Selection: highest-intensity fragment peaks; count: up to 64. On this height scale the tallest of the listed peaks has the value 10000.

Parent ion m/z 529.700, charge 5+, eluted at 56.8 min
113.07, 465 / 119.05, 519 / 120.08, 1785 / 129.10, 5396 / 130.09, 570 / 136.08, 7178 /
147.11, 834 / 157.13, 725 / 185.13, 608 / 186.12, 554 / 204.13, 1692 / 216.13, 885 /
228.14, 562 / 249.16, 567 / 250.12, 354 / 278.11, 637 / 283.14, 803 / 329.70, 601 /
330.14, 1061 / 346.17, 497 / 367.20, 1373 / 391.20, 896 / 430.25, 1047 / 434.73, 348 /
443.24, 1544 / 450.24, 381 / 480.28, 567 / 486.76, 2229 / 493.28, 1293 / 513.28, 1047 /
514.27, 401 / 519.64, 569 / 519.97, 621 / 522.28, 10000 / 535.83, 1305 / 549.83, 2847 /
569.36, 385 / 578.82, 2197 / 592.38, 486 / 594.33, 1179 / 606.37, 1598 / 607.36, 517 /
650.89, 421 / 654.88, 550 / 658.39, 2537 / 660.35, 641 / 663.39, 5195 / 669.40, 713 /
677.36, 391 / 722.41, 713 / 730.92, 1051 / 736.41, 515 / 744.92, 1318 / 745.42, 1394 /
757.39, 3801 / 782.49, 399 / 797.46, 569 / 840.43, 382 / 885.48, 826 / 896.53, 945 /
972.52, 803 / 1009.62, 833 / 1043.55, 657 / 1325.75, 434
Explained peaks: 147.11 y1 +K | 204.13 y2 +G | 367.20 y3 +Y | 480.28 y4 +L | 594.33 y5 +N | 757.39 y6 +Y | 885.48 y7 +K | 443.24 y7^2+ | 972.52 y8 +S | 486.76 y8^2+ | 1043.55 y9 +A | 522.28 y9^2+ | 578.82 y10^2+ +I | 660.35 y11^2+ +Y | 430.25 b4 | 493.28 b9^2+ | 549.83 b10^2+ +I | 606.37 b11^2+ +L | 663.39 b12^2+ +N | 744.92 b13^2+ +Y | 129.10 y1-18 | 130.09 y1-17 | 186.12 y2-18 | 434.73 y7-17^2+ | 513.28 y9-18^2+ | 654.88 b12-17^2+ | 736.41 b13-17^2+ | 157.13 int(AI-28) | 185.13 int(AI) | 216.13 int(SK) | 228.14 int(VQ) | 250.12 int(NY-28) | 278.11 int(NY) | 391.20 int(LNY) | 450.24 int(ASKY) | 136.08 imm. Y | 745.42 b13^2+ M+1
Leading candidate: GMKLVQTRAILNYIASKYNLYGK - high, 99%
Mods: none
Elemental formula: C121H198N32O32S
Calculated monoisotopic mass: 2643.4571 Da
Share of listed intensity explained: 76%
Backbone bonds with an ion: 15 of 22
Neutral mass: 2643.464 Da
Stretches of unproven order: G1-L4, V5-A9

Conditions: Organism(s): Homo sapiens. Fragmentation type: HCD.